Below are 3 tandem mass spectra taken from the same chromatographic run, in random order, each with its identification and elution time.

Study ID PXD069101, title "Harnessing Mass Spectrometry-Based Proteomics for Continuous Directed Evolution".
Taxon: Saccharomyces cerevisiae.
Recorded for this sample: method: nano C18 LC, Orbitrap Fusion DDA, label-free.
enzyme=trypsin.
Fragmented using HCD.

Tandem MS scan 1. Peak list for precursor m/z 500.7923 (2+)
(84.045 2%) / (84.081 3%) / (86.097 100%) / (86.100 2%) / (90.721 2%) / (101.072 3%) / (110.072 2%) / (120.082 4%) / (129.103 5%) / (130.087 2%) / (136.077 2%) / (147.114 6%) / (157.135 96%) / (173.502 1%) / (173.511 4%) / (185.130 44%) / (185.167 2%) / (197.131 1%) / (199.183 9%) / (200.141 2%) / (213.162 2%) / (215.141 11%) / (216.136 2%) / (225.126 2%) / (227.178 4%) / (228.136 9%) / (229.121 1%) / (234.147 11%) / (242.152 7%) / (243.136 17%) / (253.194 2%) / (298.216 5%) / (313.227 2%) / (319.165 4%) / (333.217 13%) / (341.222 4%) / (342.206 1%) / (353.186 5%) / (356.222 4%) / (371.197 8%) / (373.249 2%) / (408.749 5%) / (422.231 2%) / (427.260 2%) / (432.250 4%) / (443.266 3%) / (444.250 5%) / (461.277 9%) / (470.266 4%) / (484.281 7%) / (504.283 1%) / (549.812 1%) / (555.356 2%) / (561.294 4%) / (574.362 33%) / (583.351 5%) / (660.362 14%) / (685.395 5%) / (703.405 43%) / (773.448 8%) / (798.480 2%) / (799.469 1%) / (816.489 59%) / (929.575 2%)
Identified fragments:
| m/z | ion |
|---|---|
| 147.11 | y1 |
| 319.17 | y3 |
| 432.25 | y4 |
| 561.29 | y5 |
| 660.36 | y6 |
| 773.45 | y7 |
| 228.14 | b3 |
| 341.22 | b4 |
| 129.10 | y1-H2O |
| 130.09 | y1-NH3 |
| 200.14 | a3 |
| 313.23 | a4 |
| 342.21 | int(IVE) |
| 84.05 | imm E-H2O |
| 84.08 | imm K-NH3 |
| 86.10 | imm L/I |
Best match: GGLIVELGDK
Match confidence: 99%
Other candidates: none
Recorded at 17.8 min

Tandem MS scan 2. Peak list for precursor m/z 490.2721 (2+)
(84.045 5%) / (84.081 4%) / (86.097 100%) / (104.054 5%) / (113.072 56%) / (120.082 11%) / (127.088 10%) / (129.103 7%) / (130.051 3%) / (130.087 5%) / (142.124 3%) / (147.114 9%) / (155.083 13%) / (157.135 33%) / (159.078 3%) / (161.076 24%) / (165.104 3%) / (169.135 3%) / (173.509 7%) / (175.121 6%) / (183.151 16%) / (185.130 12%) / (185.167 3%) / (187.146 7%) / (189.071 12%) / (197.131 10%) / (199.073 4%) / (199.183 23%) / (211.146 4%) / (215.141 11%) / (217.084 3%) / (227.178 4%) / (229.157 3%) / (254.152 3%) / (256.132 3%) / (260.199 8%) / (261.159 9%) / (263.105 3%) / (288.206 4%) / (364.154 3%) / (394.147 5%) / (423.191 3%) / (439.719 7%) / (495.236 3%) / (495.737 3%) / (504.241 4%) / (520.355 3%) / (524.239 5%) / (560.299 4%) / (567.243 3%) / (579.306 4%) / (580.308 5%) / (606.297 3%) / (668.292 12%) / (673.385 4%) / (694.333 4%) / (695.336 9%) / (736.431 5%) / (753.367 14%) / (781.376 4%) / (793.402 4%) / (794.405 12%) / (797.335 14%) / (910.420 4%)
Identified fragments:
| m/z | ion |
|---|---|
| 147.11 | y1 |
| 261.16 | y2 |
| 606.30 | y5 |
| 753.37 | y6 |
| 227.18 | b2 |
| 129.10 | y1-H2O |
| 130.09 | y1-NH3 |
| 199.18 | a2 |
| 394.15 | int(FDM) |
| 84.08 | imm K-NH3 |
| 86.10 | imm L/I |
| 104.05 | imm M |
| 120.08 | imm F |
Best match: LLFDMVNK
Match confidence: 85%
Other candidates: LIFDMVNK 10%
Mass alone cannot separate the I and L versions.
Recorded at 20.3 min

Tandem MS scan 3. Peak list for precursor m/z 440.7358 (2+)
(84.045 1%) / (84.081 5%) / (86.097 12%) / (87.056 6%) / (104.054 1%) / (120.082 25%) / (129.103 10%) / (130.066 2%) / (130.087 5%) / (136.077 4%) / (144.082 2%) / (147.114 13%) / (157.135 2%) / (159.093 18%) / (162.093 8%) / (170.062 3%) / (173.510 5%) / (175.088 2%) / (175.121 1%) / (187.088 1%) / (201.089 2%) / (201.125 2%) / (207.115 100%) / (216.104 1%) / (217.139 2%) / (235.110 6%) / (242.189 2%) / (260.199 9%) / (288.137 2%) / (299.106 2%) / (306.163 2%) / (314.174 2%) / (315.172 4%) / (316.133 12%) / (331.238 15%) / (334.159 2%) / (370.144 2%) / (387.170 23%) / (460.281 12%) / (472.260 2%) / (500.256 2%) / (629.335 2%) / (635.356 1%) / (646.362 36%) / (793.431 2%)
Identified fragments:
| m/z | ion |
|---|---|
| 147.11 | y1 |
| 260.20 | y2 |
| 331.24 | y3 |
| 460.28 | y4 |
| 646.36 | y5 |
| 793.43 | y6 |
| 235.11 | b2 |
| 129.10 | y1-H2O |
| 130.09 | y1-NH3 |
| 242.19 | y2-H2O |
| 629.34 | y5-NH3 |
| 315.17 | y5-NH3++ |
| 207.12 | a2 |
| 201.09 | int(EA) |
| 288.14 | int(WE-CO) |
| 306.16 | int(FW-CO) |
| 314.17 | int(EAL) |
| 316.13 | int(WE) |
| 334.16 | int(FW) |
| 387.17 | int(WEA) |
| 500.26 | int(WEAL) |
| 84.05 | imm E-H2O |
| 84.08 | imm K-NH3 |
| 86.10 | imm L/I |
| 120.08 | imm F |
| 159.09 | imm W |
Best match: SFWEALK
Match confidence: 99%
Other candidates: none
Recorded at 20.8 min